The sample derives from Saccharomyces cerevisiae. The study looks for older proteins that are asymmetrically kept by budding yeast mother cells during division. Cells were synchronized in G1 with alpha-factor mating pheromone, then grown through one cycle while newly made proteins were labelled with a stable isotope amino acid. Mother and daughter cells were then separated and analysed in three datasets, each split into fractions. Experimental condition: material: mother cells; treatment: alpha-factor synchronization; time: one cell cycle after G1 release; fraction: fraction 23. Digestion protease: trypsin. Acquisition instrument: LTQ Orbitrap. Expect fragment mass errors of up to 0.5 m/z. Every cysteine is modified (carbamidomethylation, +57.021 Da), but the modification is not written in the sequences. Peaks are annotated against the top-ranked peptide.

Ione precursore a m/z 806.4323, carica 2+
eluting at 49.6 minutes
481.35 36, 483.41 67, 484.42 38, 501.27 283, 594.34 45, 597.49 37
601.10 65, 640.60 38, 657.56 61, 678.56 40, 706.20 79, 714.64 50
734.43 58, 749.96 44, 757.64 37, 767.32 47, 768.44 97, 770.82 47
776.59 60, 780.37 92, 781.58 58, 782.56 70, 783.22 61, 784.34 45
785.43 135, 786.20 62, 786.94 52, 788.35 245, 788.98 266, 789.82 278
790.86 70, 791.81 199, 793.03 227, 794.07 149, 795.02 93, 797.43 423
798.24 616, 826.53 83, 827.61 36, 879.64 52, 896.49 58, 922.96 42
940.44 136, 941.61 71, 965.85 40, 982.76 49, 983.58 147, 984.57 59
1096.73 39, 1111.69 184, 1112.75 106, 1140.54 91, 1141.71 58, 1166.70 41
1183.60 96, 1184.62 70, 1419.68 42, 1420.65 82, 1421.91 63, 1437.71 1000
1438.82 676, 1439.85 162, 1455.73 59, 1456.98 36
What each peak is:
501.27	y4+
785.43	y6+
714.64	y12++
749.96	y13++
1111.69	b10+
1437.71	b13+
767.32	y6-H2O+
768.44	y6-NH3+
896.49	y7-NH3+
983.58	y8-NH3+
1183.60	y10-NH3+
481.35	b5-H2O+
594.34	b6-H2O+
1419.68	b13-H2O+
1420.65	b13-NH3+
797.43	parent-H2O++
984.57	y8-NH3+ M+1
1112.75	b10+ M+1
1184.62	y10-NH3+ M+1
1438.82	b13+ M+1
Best hit: LANISISQQRPNDR [99%]
Formula: C66H114N24O23
Theoretical neutral mass: 1610.8489 Da
Matched intensity: 46%
Bonds covered: 5 of 13
Source protein: Elongation factor 1 alpha-like protein (HBS1, P32769)
Protein positions: 101-114
Taxon: Saccharomyces cerevisiae
Neutral mass: 1610.850 Da